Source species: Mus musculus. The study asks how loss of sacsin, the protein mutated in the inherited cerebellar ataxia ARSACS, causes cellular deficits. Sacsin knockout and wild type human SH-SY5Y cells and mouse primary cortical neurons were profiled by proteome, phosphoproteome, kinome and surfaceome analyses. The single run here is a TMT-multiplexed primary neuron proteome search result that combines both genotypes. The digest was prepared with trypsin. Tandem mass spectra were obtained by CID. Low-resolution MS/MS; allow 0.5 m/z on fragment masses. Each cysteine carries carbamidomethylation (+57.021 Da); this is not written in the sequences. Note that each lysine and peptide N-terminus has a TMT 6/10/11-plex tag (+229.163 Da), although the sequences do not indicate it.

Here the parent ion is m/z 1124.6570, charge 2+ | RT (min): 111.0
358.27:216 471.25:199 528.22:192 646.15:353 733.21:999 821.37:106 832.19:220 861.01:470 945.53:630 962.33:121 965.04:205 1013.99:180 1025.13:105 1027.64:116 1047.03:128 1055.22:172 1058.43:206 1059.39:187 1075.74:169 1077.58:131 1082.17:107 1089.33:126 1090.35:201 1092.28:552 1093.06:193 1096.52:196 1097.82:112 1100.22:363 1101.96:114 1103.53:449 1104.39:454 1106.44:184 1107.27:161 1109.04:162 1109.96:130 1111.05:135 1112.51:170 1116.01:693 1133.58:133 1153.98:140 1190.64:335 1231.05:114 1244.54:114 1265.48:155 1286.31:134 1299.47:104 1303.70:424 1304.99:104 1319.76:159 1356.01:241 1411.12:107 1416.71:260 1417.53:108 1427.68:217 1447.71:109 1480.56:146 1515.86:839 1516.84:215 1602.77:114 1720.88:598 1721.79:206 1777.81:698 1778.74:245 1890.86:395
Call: QLGPPVQQIILVSPMGVSR
Conf.: 0.99
Molecular formula: C98[13C]4H175N26[15N]O27S
Calculated monoisotopic mass: 2247.2976 Da
Mass error: +0.8 ppm
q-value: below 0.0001
Protein: General vesicular transport factor p115 (Uso1, Q9Z1Z0)
Residues: 152-170
Species: Mus musculus
Observed mass: 2247.299 Da
Order not shown by the fragments: P4-V6, P14-R19
Fragment ions:
  733.21 y7
  1515.86 b12
  1777.81 y17
  1116.01 p-H2O^2
  945.53 y9
  1720.88 y16
  861.01 y16^2
  1303.70 b10
  1890.86 y18
  646.15 y6
  1190.64 b9
  1416.71 b11
  1778.74 y17 M+1
  832.19 y8
  1427.68 y13
  1516.84 b12 M+1
  1058.43 y10
  1721.79 y16 M+1
  471.25 b2
  528.22 b3
  1077.58 b8
  1602.77 b13
  1417.53 b11 M+1
  821.37 b6
  1299.47 y12